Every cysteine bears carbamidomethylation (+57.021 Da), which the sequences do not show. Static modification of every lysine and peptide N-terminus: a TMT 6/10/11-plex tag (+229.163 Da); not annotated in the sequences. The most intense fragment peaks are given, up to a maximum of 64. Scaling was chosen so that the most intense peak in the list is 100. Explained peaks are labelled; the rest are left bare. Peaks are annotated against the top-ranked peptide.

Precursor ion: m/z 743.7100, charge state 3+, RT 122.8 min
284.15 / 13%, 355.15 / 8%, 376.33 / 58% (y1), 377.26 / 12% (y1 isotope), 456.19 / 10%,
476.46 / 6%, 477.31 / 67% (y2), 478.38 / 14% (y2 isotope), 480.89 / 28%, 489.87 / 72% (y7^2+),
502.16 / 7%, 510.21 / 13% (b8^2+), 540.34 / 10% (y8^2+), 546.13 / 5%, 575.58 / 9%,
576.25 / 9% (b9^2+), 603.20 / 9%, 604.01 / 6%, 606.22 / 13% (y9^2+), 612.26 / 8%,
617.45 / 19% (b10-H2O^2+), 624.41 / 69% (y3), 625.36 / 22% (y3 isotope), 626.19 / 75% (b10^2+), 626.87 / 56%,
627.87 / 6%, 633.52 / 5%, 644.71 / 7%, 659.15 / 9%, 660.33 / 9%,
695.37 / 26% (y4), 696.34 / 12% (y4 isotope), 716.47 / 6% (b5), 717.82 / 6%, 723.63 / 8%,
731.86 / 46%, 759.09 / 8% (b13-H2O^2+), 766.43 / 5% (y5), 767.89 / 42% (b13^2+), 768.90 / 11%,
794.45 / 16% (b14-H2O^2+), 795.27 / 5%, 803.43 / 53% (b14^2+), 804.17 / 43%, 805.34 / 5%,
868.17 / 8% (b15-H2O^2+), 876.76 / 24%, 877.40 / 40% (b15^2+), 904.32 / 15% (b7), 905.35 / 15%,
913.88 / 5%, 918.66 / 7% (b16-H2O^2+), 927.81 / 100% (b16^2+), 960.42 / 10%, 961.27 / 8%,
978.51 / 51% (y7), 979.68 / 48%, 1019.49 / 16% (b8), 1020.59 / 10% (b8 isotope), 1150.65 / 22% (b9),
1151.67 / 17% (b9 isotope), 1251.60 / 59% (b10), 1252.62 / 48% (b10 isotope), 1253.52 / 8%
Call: VGCIGGMDMTPDAAFTK (confidence 0.99)
Calculated monoisotopic mass: 2228.1045 Da | Mass error: +1.6 ppm | Share of listed intensity explained: 70% | Backbone bonds with an ion: 10 of 16 | Order taken from the database: V1-G5, G6-M7, P11-D12

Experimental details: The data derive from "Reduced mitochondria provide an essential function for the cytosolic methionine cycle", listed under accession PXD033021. The sample was obtained from Paratrimastix pyriformis. Sample details: material: cells; tmt channels: differential centrifugation subcellular fractions (LOPIT). Digestion: trypsin. MS2 spectra: CID, acquired on Orbitrap Fusion. The fragment scans are low resolution (about ±0.5 m/z).